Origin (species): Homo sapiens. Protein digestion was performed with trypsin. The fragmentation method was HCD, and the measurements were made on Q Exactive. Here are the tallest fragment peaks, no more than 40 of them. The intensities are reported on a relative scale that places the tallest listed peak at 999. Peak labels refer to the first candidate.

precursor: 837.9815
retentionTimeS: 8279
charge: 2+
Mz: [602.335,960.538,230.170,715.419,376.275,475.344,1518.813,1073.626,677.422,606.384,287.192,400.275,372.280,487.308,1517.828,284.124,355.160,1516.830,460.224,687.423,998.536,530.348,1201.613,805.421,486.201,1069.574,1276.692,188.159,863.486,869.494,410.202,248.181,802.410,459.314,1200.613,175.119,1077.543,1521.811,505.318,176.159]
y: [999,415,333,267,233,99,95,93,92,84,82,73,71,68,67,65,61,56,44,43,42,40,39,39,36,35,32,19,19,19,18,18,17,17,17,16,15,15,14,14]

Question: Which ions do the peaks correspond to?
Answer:
376.275: y1
475.344: y2
606.384: y3
677.422: y4
863.486: y6
960.538: y7
1073.626: y8
287.192: b1
400.275: b2
487.308: b3
602.335: b4
715.419: b5
869.494: b7
998.536: b8
1069.574: b9
1200.613: b10
372.280: a2
459.314: a3
687.423: a5
284.124: internal-PGE
355.160: internal-PGEA
486.201: internal-PGEAM
230.170: whole tag

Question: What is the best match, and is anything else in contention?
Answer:
- (+229.16)-GLSDIPGEAMVK(+229.16) (99%)

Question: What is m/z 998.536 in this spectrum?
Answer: The m/z 998.536 peak is b8, meaning the first 8 residues (GLSDIPGE), charge 1+.

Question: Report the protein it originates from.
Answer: Casein kinase II subunit beta (CSNK2B, P67870), residues 123 to 134.

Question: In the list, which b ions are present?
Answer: b1, b2, b3, b4, b5, b7, b8, b9 and b10.

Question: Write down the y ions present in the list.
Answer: y1, y2, y3, y4, y6, y7 and y8.